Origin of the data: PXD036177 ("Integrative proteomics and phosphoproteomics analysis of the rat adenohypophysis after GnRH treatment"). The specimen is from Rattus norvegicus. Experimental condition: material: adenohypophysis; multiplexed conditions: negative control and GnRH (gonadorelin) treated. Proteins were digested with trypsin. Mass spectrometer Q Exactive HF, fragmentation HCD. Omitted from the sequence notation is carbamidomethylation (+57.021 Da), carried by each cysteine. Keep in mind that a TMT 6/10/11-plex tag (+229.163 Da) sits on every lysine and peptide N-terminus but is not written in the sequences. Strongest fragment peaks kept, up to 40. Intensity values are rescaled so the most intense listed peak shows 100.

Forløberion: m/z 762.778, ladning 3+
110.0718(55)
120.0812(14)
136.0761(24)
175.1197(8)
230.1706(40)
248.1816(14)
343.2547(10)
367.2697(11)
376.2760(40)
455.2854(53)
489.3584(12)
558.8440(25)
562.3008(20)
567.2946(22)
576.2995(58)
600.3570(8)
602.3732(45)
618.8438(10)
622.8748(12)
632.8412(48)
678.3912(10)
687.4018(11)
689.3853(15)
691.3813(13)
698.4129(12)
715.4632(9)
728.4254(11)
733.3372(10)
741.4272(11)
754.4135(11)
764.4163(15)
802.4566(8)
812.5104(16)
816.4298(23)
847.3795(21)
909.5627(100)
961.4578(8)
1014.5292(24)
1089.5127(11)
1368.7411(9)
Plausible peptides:
1. LEESQPTHLIPPLPEK (prob. 99%)
PTMs: only the fixed ones
Organism: Rattus norvegicus
Order not fixed by the main ion series: E2-Q5, P6-T7, P14-E15
Fragment assignments: imm(H) (110.0718), tag ion (230.1706), b1 (343.2547), y1 (376.2760), y6++ (455.2854), b8-H2O++ (567.2946), b8++ (576.2995), y3 (602.3732), b9++ (632.8412), b10++ (689.3853), y4 (715.4632), y5 (812.5104), b5 (816.4298), y6 (909.5627), b7 (1014.5292)